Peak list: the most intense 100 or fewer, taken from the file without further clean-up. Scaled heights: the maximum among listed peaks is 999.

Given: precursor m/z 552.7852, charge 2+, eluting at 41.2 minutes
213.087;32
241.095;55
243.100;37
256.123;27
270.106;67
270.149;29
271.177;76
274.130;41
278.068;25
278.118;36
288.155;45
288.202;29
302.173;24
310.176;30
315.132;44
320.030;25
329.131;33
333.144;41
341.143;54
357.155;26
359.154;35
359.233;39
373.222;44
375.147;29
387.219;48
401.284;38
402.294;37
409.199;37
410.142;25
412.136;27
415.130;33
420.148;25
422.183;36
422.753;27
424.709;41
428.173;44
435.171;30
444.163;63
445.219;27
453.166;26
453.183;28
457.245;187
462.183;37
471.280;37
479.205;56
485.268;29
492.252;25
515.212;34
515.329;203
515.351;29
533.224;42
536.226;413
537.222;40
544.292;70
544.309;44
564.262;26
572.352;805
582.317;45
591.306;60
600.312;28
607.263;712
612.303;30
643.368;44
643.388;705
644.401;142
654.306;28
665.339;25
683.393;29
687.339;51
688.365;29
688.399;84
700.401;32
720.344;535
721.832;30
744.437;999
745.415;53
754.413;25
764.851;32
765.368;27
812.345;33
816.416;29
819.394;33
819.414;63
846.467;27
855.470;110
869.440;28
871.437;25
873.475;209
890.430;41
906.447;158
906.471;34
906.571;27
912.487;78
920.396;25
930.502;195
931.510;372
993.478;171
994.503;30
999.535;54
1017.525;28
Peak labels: 288.202 y2, 401.284 y3, 515.329 y4, 572.352 y5, 643.388 y6, 744.437 y7, 873.475 y8, 930.502 y9, 1017.525 y10, 462.183 b5, 533.224 b6, 271.177 y2-NH3, 855.470 y8-H2O, 912.487 y9-H2O, 457.245 y9-NH3++, 999.535 y10-H2O, 515.212 b6-H2O, 359.154 GETA internal
ID: SSGETAGNILR
Probability: 99%
Not ruled out: none found
Mods: none
Formula: C44H77N15O18
Bond coverage: 9 of 10
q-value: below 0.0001
Organism: Schizosaccharomyces pombe
Further peaks fit a co-eluting peptide: ISSVLAGGSC[+57.0215]R (2+, m/z 553.78): 288.155 b3, 422.183 y3, 479.205 y4, 536.226 y5, 607.263 y6, 720.344 y7, 819.414 y8, 906.447 y9, 993.478 y10

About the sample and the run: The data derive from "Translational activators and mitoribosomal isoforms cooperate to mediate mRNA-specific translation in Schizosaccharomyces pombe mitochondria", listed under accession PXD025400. Organism: Schizosaccharomyces pombe 927. The sample: material: mitochondria; extract: anti-cMyc immunoprecipitate. The sample was digested using trypsin. The measurements were made on timsTOF Pro.